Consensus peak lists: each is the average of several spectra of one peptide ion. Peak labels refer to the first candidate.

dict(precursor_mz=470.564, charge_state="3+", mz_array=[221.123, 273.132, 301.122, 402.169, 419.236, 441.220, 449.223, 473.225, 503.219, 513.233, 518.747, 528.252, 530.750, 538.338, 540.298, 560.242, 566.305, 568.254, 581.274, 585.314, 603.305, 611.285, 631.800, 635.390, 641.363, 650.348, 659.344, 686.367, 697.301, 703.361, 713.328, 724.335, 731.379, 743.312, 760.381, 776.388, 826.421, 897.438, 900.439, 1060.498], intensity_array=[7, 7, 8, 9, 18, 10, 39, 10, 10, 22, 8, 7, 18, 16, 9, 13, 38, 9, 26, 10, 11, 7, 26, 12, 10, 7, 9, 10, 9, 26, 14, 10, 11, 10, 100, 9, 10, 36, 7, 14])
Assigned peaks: 419.24 (y3); 566.31 (y4); 703.36 (y5); 760.38 (y6); 897.44 (y7); 449.22 (y7++); 1060.50 (y8); 530.75 (y8++); 581.27 (y9++); 631.80 (y10++); 513.23 (b4); 221.12 (a2); 273.13 (internal YH-CO); 301.12 (internal YH); 402.17 (internal TYH); 503.22 (internal TTYH)
Proposed peptides:
- FTTYHGHFMLR | very strong, 99%
Mods: none | Chemical formula: C66H92N18O15S

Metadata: Sample: Zea mays. Fragmentation: CID.